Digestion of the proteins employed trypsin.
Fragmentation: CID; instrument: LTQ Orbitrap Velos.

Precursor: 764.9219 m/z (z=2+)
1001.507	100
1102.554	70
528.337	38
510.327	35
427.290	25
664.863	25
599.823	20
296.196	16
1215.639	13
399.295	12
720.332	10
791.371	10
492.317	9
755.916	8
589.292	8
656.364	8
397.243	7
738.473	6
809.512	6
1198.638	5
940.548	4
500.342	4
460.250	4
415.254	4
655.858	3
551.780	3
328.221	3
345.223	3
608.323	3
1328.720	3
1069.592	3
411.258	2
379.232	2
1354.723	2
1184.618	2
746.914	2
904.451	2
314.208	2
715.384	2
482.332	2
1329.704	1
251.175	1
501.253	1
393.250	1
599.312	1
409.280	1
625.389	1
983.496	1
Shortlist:
  VTLITPIAMEDGLR: 99%
Elemental formula: C67H117N17O21S
Error: -2.5 ppm
Intensity explained: 87%
Matched peaks: b3-18 at 296.196 | b3 at 314.208 | int(TLI) at 328.221 | y3 at 345.223 | a4 at 399.295 | b4-18 at 409.280 | b4 at 427.290 | y4 at 460.250 | a5 at 500.342 | y9(2+) at 501.253 | b5-18 at 510.327 | b5 at 528.337 | y10(2+) at 551.780 | y5 at 589.292 | y11-18(2+) at 599.312 | y11(2+) at 608.323 | b6 at 625.389 | y12-18(2+) at 655.858 | y12(2+) at 664.863 | y13(2+) at 715.384 | y6 at 720.332 | b7 at 738.473 | precursor-18(2+) at 755.916 | y7 at 791.371 | b8 at 809.512 | y8 at 904.451 | b9 at 940.548 | y9-18 at 983.496 | y9 at 1001.507 | b10 at 1069.592 | y10 at 1102.554 | b11 at 1184.618 | y11 at 1215.639 | y12 at 1328.720 | b13 at 1354.723